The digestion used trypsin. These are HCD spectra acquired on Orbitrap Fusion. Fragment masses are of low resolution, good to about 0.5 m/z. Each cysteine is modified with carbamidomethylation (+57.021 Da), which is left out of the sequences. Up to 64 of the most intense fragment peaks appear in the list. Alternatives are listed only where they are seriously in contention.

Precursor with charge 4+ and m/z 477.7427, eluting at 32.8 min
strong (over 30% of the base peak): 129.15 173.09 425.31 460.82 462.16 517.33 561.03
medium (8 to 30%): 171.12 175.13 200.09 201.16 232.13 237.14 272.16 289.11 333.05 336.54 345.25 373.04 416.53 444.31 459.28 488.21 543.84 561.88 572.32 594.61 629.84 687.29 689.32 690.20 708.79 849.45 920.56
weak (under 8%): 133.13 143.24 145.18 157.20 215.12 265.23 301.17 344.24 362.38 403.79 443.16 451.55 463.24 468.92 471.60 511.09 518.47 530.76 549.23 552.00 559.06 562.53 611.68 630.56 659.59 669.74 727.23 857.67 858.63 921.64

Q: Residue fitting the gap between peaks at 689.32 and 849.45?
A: The gap comes to 160.13. The residue that fits is cysteine (C) with carbamidomethylation, residue mass 160.03.

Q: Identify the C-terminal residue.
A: It is arginine (R).

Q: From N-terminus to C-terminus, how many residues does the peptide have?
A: 18 amino acid residues.

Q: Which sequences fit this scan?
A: AKGSLDDTSIACKVETGR
Assignment confidence: 0.99
Runners-up: none

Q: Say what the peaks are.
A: y_8++ (460.82) | y_10++ (561.03) | b_3++ (129.15) | y_4 (462.16) | b_4++ (173.09) | y_7++ (425.31) | y_9++ (517.33) | y_6++ or y_9+++ (345.25) | b_6 (572.32) | y_6 (689.32) | b_7 (687.29) | y_8 (920.56) | y_3 (333.05) | y_2 (232.13) | y_7 (849.45) | b_2 (200.09) | y_1 (175.13) | y_4 isotope (463.24) | y_2-NH3 (215.12) | y_8 isotope (921.64)

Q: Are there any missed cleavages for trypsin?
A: The count is 2, after K2 and K13.

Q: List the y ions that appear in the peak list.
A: y1, y2, y3, y4, y6, y7, y8, y9 and y10.

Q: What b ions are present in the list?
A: b2, b3, b4, b6 and b7.

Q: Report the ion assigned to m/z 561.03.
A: The signal at m/z 561.03 is annotated y_10++: the last 10 residues (SIACKVETGR), charge 2+.